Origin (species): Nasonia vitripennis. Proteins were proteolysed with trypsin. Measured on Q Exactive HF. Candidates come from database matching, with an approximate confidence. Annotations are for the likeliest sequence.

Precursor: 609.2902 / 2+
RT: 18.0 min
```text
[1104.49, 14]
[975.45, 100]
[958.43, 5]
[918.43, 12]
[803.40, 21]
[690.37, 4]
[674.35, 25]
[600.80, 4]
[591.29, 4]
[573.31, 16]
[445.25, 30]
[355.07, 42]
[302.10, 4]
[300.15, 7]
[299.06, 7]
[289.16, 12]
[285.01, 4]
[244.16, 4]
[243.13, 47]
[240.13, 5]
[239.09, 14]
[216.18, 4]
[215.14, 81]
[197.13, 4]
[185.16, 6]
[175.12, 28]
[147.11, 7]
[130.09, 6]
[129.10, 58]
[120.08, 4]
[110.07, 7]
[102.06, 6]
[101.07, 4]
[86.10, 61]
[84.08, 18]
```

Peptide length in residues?
11 residues in total.

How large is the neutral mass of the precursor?
With 1.00728 as the proton mass, (m/z − 1.00728) × 2 = 1216.566 Da.

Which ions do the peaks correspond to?
86.10 L/I immonium, 101.07 Q immonium, 102.06 E immonium, 175.12 y1+, 215.14 a2+, 243.13 b2+, 289.16 y2+, 300.15 b3+, 302.10 internal-EGD, 445.25 y4+, 573.31 y5+, 674.35 y6+, 803.40 y7+, 918.43 y8+, 958.43 y9-NH3+, 975.45 y9+, 1104.49 y10+

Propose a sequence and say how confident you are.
{"LEGDETQGVNR": 0.99}

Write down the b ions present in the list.
b2 and b3.

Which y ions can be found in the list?
y1, y2, y4, y5, y6, y7, y8, y9 and y10.

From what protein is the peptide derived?
Striatin N-terminal domain-containing protein (A0A7M7LUL4), residues 624 to 634; number of other genes with the same peptide: 2.

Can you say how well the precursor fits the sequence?
Error -2.1 ppm vs. calculated m/z 609.2915.